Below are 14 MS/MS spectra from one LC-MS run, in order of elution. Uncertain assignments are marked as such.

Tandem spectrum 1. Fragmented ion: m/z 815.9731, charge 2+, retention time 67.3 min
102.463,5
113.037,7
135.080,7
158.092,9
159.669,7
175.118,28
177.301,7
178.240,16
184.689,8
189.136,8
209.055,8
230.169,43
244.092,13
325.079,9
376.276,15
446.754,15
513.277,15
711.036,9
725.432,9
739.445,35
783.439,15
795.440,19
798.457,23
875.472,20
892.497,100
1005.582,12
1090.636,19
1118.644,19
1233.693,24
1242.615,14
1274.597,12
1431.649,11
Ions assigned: 175.12 is y1 +R, 795.44 is y9, 892.50 is y10 +P, 446.75 is y10(2+), 1005.58 is y11 +L, 1233.69 is y13 +DL, 513.28 is b5, 739.45 is b7 +LL, 158.09 is y1-NH3, 875.47 is y10-NH3
Match: ALGRDLLPPGGAPAGLR
Reliability: strong
Next best: none in contention
Source protein: Amidohydrolase-related domain-containing protein (DPYS, A0ABI7YJM2)
Organism: Felis catus
Order not fixed by the main ion series: A1-R4, P9-L16

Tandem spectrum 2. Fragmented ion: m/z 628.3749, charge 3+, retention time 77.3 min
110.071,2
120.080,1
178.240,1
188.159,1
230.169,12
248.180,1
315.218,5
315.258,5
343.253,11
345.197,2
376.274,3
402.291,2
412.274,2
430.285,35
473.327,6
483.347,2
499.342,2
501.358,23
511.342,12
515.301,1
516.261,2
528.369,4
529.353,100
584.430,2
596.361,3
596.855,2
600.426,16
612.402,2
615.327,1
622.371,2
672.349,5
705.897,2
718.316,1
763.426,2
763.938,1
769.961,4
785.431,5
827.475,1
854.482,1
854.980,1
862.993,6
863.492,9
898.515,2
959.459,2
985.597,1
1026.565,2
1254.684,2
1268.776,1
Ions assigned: 376.27 is y1 +K(tmt), 473.33 is y2 +P, 315.22 is y3(2+) +R, 985.60 is y6 +QLN(deam), 1268.78 is y9 +GLI, 769.96 is y12(2+) +GNV, 345.20 is b1 +(tmt)-D, 516.26 is b3 +GN, 615.33 is b4 +V, 672.35 is b5 +G, 785.43 is b6 +L, 898.52 is b7 +I, 1026.57 is b8 +Q, 1254.68 is b10 +LN(deam), 705.90 is b11(2+) +R, 612.40 is y3-NH3, 622.37 is p-H2O(3+), 230.17 is whole tag
Match: (tmt)-DGNVGLIQLN(deam)RPK(tmt)
Reliability: very strong
Next best: none in contention
Source protein: Enoyl-CoA hydratase, mitochondrial (A0ABI7X9J1)
Organism: Felis catus
Order not fixed by the main ion series: G2-N3, L9-N10

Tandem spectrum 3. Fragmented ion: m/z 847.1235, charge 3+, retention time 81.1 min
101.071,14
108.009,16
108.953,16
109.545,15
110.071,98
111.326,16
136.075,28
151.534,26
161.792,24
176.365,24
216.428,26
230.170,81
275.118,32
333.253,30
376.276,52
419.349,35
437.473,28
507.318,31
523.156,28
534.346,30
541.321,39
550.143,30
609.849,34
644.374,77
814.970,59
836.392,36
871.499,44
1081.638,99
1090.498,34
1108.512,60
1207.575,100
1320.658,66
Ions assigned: 376.28 is y1 +K(tmt), 507.32 is y2 +M, 644.37 is y3 +H, 871.50 is y5 +NL, 1081.64 is y7 +PL, 541.32 is y7(2+), 609.85 is y8(2+) +H, 836.39 is b5, 1108.51 is b9, 1207.58 is b10 +V, 1320.66 is b11 +I, 1090.50 is b9-H2O, 101.07 is immonium Q, 110.07 is immonium H, 136.08 is immonium Y, 230.17 is whole tag
Match: (tmt)-GQEYEAGGSVIHPLNLHMK(tmt) picked at isotope +1
Reliability: very strong
Next best: none in contention
Source protein: Prenylcysteine oxidase 1 (PCYOX1, A0ABI7X930)
Organism: Felis catus
Order not fixed by the main ion series: G1-E5, A6-S9, P13-L14, N15-L16

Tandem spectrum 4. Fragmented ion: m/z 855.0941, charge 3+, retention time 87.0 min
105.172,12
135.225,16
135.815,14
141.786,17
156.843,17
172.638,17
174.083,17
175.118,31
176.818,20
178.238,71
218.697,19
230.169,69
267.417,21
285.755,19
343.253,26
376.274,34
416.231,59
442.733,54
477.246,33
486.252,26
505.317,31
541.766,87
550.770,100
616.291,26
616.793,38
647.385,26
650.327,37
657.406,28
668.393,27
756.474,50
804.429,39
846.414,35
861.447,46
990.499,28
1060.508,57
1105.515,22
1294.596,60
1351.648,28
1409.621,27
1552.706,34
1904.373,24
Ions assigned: 376.27 is y1 +K(tmt), 505.32 is y2 +E, 804.43 is y5 +PSD, 861.45 is y6 +G, 990.50 is y7 +E, 1105.52 is y8 +D, 668.39 is b4, 442.73 is b6(2+) +TD, 486.25 is b7(2+) +S, 550.77 is b8(2+) +E, 616.29 is b9(2+) +M, 477.25 is b7-H2O(2+), 541.77 is b8-H2O(2+), 230.17 is whole tag, 616.79 is b9(2+) 13C
Match: (tmt)-TSHITDSEMLLDEGPSDEK(tmt) picked at isotope +1
Reliability: very strong
Next best: none in contention
Source protein: Family with sequence similarity 169 member A (FAM169A, A0ABI7ZV73)
Organism: Felis catus
Order not fixed by the main ion series: T1-I4, T5-D6, P15-D17

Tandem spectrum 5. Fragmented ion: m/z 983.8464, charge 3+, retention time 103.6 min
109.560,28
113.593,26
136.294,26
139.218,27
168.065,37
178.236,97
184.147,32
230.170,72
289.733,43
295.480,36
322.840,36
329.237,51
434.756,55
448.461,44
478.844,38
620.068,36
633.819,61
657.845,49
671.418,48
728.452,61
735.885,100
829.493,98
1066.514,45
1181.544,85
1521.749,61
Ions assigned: 1066.51 is y9, 1181.54 is y10 +N(deam), 1521.75 is y13 +VLQ, 329.24 is b1 +(tmt)-V, 671.42 is b5, 728.45 is b6 +G, 829.49 is b7 +T, 230.17 is whole tag
Match: (tmt)-VLGTAGTGEGQNIVLQN(deam)GAHEVFNHR picked at isotope +1
Reliability: strong
Next best: none in contention
Source protein: Enoyl reductase (ER) domain-containing protein (CRYZ, A0ABI7XTE9)
Organism: Felis catus
Order not fixed by the main ion series: L2-A5, G8-I13, V14-Q16, G18-R26

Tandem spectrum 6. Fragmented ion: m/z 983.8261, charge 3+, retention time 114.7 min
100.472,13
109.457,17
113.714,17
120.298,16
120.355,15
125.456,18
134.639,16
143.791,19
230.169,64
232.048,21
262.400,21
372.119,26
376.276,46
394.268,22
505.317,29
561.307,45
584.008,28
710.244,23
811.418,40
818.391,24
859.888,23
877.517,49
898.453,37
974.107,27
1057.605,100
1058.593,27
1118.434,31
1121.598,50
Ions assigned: 376.28 is y1 +K(tmt), 505.32 is y2 +E, 877.52 is y6, 1121.60 is y8 +PM(ox), 561.31 is y8(2+), 811.42 is b5, 898.45 is b6 +S, 1057.61 is y8-CH4SO, 230.17 is whole tag
Match: (tmt)-YLSSMSSDGTQEGAIAPM(ox)TGTIEK(tmt) picked at isotope +1
Reliability: strong
Next best: none in contention
Source protein: Methylcrotonoyl-CoA carboxylase 1 (MCCC1, A0ABI7YYC7)
Organism: Felis catus
Order not fixed by the main ion series: Y1-M5, S7-A16, P17-M18, T19-I22

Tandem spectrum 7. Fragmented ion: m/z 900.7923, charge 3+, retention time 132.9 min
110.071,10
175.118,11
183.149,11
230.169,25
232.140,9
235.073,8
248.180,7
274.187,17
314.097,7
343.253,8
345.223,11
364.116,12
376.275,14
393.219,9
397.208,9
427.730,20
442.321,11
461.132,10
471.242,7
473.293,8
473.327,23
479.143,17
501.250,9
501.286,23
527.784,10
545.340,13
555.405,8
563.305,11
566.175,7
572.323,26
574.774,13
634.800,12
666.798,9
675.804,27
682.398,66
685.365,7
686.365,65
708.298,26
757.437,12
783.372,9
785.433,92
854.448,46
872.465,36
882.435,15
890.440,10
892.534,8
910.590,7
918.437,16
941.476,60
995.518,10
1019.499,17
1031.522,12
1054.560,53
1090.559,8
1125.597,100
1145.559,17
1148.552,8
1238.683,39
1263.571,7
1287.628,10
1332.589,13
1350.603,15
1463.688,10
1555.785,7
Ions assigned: 175.12 is y1 +R, 274.19 is y2 +V, 783.37 is y7, 882.44 is y8 +V, 995.52 is y9 +L, 1287.63 is y11 +EY, 708.30 is b4, 918.44 is b6 +PI, 1031.52 is b7 +L, 1145.56 is b8 +N, 890.44 is a6, 110.07 is immonium H, 230.17 is whole tag
Match: (tmt)-GC(cam)TC(cam)PILNPGLEYLVAGHEDVR picked at isotope +1
Reliability: strong
Next best: none in contention
Source protein: Netrin 4 (NTN4, A0ABI7ZYD2)
Organism: Felis catus
Order not fixed by the main ion series: G1-C4, P5-I6, P9-L11, E12-Y13, A16-D20

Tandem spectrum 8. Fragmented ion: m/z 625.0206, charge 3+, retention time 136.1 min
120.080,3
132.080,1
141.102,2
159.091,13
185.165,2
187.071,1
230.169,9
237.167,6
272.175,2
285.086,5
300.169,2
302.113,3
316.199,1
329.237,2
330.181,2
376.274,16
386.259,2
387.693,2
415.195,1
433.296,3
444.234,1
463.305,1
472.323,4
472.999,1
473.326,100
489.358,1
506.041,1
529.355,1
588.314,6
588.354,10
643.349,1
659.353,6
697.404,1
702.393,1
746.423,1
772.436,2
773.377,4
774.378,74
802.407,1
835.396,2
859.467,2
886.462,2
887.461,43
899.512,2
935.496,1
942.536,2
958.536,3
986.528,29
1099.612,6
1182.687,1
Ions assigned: 376.27 is y1 +K(tmt), 473.33 is y2 +P, 237.17 is y2(2+), 588.35 is y3 +D, 329.24 is b1 +(tmt)-V, 386.26 is b2 +G, 588.31 is b4 +SD, 659.35 is b5 +A, 774.38 is b6 +D, 887.46 is b7 +I, 986.53 is b8 +V, 1099.61 is b9 +I, 859.47 is a7, 958.54 is a8, 187.07 is int DA, 272.18 is int IW-CO, 300.17 is int IW, 302.11 is int WD, 415.20 is int IWD, 159.09 is immonium W, 230.17 is whole tag
Match: (tmt)-VGSDADIVIWDPK(tmt)
Reliability: very strong
Next best: none in contention
Source protein: Dihydropyrimidinase (DPYS, I4DDA6)
Organism: Felis catus
Order not fixed by the main ion series: S3-D4

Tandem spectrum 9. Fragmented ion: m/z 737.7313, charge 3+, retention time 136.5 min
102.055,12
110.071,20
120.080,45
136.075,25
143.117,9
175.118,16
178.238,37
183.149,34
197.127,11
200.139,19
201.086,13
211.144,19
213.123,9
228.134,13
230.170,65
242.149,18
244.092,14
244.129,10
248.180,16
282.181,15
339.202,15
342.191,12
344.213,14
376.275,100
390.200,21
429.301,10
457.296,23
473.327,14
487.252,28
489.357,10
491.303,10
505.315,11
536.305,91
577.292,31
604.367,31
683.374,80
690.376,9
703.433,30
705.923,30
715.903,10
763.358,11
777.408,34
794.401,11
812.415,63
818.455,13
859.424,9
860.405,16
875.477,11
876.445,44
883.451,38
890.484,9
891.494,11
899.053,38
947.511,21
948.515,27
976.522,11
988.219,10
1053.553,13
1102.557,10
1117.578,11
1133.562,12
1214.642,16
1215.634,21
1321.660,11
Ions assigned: 175.12 is y1 +R, 577.29 is y5, 690.38 is y6 +L, 777.41 is y7 +S, 890.48 is y8 +L, 947.51 is y9 +G, 1133.56 is y11 +GE, 344.21 is b1 +(tmt)-N, 457.30 is b2 +I, 604.37 is b3 +F, 703.43 is b4 +V, 818.46 is b5 +N(deam), 875.48 is b6 +G, 976.52 is b7 +T, 1117.58 is b9-NH3, 429.30 is a2, 244.09 is int GEG, 102.06 is immonium E, 120.08 is immonium F, 230.17 is whole tag, 891.49 is y8 13C, 948.52 is y9 13C
Match: (tmt)-NIFVN(deam)GTTGEGLSLSVSER picked at isotope +1
Reliability: strong
Next best: none in contention
Source protein: N-acetylneuraminate lyase (NPL, A0ABI7WEC0)
Organism: Felis catus
Order not fixed by the main ion series: G9-E10, S15-E18

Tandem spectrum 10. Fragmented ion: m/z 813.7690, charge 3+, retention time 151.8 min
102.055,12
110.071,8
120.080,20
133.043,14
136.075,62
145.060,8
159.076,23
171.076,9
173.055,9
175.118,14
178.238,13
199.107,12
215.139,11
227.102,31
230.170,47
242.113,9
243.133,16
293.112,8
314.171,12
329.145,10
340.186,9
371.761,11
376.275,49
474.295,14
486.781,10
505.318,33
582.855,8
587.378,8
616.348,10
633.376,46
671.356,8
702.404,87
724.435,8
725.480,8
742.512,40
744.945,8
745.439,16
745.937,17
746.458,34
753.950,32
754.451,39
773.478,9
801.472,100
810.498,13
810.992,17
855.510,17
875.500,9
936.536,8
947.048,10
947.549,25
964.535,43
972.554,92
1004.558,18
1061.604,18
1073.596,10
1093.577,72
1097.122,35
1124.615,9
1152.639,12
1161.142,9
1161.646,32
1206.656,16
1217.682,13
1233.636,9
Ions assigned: 376.28 is y1 +K(tmt), 505.32 is y2 +E, 633.38 is y3 +Q, 746.46 is y4 +L, 875.50 is y5 +E, 972.55 is y6 +P, 486.78 is y6(2+), 1073.60 is y7 +T, 1233.64 is y8 +C(cam), 474.30 is b2 +(tmt)-LM, 587.38 is b3 +L, 702.40 is b4 +D, 801.47 is b5 +V, 964.54 is b6 +Y, 1093.58 is b7 +E, 1206.66 is b8 +L, 616.35 is y3-NH3, 773.48 is a5, 936.54 is a6, 199.11 is int TP, 215.14 is int EL-CO, 227.10 is int PE, 243.13 is int EL, 293.11 is int YE, 340.19 is int PEL, 102.06 is immonium E, 133.04 is immonium C(cam), 136.08 is immonium Y, 230.17 is whole tag
Match: (tmt)-LMLDVYELC(cam)TPELQEK(tmt)
Reliability: very strong
Next best: none in contention
Source protein: Ubiquitin carboxyl-terminal hydrolase (USP14, A0ABI7WMJ3)
Organism: Felis catus
Order not fixed by the main ion series: L1-M2

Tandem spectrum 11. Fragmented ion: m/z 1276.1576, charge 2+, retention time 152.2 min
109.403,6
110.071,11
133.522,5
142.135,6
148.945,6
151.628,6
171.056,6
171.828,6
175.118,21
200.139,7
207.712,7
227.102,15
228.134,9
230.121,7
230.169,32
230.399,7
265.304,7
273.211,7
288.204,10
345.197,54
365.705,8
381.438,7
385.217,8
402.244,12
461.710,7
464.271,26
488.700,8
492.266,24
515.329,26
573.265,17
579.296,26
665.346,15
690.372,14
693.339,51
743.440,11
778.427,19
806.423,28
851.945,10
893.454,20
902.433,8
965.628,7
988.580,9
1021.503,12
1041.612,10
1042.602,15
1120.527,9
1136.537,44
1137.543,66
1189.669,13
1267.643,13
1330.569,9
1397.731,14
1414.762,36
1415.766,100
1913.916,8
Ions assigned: 175.12 is y1 +R, 288.20 is y2 +L, 402.24 is y3 +N, 515.33 is y4 +L, 743.44 is y6 +VE, 1041.61 is y9 +AQV, 1414.76 is y12 +PEF, 345.20 is b1 +(tmt)-D, 492.27 is b2 +F, 579.30 is b3 +S, 693.34 is b4 +N, 806.42 is b5 +L, 893.45 is b6 +S, 1021.50 is b7 +Q, 1136.54 is b8 +D, 385.22 is y3-NH3, 1397.73 is y12-NH3, 464.27 is a2, 665.35 is a4, 778.43 is a5, 200.14 is int NL-CO, 227.10 is int PE, 228.13 is int NL, 573.27 is int PEFAQ, 230.17 is whole tag, 1137.54 is b8 13C, 1415.77 is y12 13C
Match: (tmt)-DFSNLSQDPEFAQVVELNLR picked at isotope +1
Reliability: very strong
Next best: none in contention
Source protein: Iron-responsive element-binding protein 1 (ACO1, A0ABI7X6T6)
Organism: Felis catus
Order not fixed by the main ion series: P9-F11, A12-V14, V15-E16

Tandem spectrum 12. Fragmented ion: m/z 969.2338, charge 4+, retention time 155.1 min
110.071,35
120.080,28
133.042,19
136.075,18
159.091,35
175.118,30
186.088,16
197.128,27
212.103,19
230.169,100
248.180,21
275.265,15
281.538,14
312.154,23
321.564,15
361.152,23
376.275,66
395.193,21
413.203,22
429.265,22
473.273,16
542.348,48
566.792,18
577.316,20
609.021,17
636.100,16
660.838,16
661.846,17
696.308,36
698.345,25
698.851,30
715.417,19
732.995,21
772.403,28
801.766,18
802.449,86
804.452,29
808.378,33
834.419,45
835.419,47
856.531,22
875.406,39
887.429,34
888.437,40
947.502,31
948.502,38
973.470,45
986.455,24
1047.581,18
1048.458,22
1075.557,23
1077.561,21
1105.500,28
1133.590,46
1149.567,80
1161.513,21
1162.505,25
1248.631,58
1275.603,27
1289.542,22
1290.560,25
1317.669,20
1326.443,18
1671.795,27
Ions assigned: 175.12 is y1 +R, 875.41 is y7, 1105.50 is y9 +TE, 1275.60 is y11 +GL, 1671.80 is y15, 715.42 is b5, 802.45 is b6 +S, 1149.57 is b9 +MTD, 1248.63 is b10 +V, 312.15 is int DVP, 413.20 is int TDVP, 230.17 is whole tag
Match: (tmt)-GLLSDSMTDVPVDTAVAAQTPAVEGLTEAEEEELR picked at isotope +1
Reliability: strong
Next best: none in contention
Source protein: TPD52 like 2 (TPD52L2, A0ABI7WT49)
Organism: Felis catus
Order not fixed by the main ion series: G1-D5, M7-D9, P11-T20, P21-E24, G25-L26, T27-E28, A29-L34

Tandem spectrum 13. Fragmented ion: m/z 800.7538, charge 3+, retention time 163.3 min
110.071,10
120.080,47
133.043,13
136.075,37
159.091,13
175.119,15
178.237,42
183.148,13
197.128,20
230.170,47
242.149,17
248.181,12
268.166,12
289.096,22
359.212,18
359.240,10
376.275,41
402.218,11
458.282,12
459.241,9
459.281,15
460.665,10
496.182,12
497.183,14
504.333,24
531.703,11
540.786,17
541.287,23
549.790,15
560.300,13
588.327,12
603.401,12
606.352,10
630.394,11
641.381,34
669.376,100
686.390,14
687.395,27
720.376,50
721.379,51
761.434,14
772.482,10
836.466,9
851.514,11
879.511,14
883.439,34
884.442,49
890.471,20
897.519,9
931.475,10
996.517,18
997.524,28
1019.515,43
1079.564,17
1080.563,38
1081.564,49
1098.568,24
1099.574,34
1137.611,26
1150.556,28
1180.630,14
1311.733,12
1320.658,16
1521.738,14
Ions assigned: 175.12 is y1 +R, 359.24 is y3 +LA, 630.39 is y6 +SAL, 761.43 is y7 +M, 890.47 is y8 +E, 1019.52 is y9 +E, 1150.56 is y10 +M, 1320.66 is y12 +GL, 1521.74 is y15 +GGS, 402.22 is b2 +(tmt)-GN(deam), 459.24 is b3 +G, 669.38 is b5 +PL, 879.51 is b7 +PL, 1137.61 is b11, 641.38 is a5, 851.51 is a7, 268.17 is int GPL, 230.17 is whole tag
Match: (tmt)-GN(deam)GPLPLGGSGLMEEMSALLAR
Reliability: very strong
Next best: none in contention
Source protein: WH1 domain-containing protein (SCAF4, A0ABI7WMP5)
Organism: Felis catus
Order not fixed by the main ion series: G1-N2, P4-L5, P6-L7, G8-S10, S17-L19, L20-A21

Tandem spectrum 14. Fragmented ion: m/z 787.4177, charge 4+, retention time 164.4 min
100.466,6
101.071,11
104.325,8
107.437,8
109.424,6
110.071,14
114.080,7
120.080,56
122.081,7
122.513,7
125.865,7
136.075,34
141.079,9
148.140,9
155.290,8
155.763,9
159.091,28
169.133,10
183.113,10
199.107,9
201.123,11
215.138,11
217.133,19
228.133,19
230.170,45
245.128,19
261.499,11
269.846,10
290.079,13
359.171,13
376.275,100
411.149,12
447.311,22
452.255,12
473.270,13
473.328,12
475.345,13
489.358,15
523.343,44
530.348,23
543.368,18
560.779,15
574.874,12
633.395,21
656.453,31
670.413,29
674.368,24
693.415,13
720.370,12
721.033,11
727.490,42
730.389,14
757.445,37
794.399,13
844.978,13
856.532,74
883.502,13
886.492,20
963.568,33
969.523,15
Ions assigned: 376.28 is y1 +K(tmt), 523.34 is y2 +F, 670.41 is y3 +F, 757.45 is y4 +S, 886.49 is y5 +E, 543.37 is b3 +(tmt)-IVT, 656.45 is b4 +I, 727.49 is b5 +A, 856.53 is b6 +E, 969.52 is y6-CH4SO, 183.11 is int VT-H2O, 201.12 is int VT, 215.14 is int TI, 217.13 is int PF-CO, 245.13 is int PF, 101.07 is immonium Q, 120.08 is immonium F, 159.09 is immonium W, 230.17 is whole tag
Match: (tmt)-IVTIAEPFN(deam)TELQLWQM(ox)ESFFK(tmt)
Reliability: moderate
Next best: (tmt)-IVTIAEPFNTELQ(deam)LWQM(ox)ESFFK(tmt) (very weak); (tmt)-IVTIAEPFNTELQLWQ(deam)M(ox)ESFFK(tmt) (very weak)
Source protein: Aminopeptidase (ENPEP, A0ABI7YXB6)
Organism: Felis catus

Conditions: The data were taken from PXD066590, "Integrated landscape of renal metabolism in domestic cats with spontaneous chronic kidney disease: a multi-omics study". The sample is from Felis catus. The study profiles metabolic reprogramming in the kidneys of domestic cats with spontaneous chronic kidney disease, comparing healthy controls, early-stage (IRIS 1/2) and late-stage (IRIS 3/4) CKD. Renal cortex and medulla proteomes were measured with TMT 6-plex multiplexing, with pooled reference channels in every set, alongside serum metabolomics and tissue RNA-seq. The sample: material: kidney cortex. Digested with trypsin. The spectra were recorded on Orbitrap Fusion Lumos.